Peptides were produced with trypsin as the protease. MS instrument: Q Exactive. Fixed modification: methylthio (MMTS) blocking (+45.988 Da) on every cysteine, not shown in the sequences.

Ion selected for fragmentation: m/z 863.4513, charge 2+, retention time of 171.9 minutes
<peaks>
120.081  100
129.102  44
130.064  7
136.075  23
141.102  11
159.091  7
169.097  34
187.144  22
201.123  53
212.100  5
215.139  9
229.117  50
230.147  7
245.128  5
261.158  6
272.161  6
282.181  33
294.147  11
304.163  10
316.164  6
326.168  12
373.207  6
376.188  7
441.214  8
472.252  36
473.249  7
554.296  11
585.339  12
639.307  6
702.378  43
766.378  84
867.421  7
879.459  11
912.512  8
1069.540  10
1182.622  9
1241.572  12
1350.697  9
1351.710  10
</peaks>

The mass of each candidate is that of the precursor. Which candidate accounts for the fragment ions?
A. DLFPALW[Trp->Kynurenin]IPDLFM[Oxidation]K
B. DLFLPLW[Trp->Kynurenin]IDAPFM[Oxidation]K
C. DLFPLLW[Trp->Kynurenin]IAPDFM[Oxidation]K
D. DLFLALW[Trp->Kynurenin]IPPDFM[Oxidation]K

Result: A, DLFPALW[Trp->Kynurenin]IPDLFM[Oxidation]K. The matched b and y ions number 10 for A, 5 for B, 5 for C and 5 for D.

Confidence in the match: 90%
Fragment assignments: 120.081 imm(F) | 129.102 y1-H2O | 141.102 internal-PA-CO | 159.091 imm(W) | 169.097 internal-PA | 201.123 a2 | 229.117 b2 | 230.147 y2-CH4SO | 245.128 internal-FP | 261.158 internal-LF | 282.181 internal-PAL | 294.147 y2 | 304.163 internal-LW[Trp->Kynurenin] | 316.164 internal-FPA | 326.168 internal-IPD | 376.188 b3 | 441.214 y3 | 472.252 internal-PALW[Trp->Kynurenin] | 554.296 y4 | 585.339 internal-PALW[Trp->Kynurenin]I | 702.378 y6-CH4SO | 766.378 y6 | 879.459 y7 | 1069.540 y8 | 1182.622 y9 | 1350.697 y11 | 1351.710 y11 13C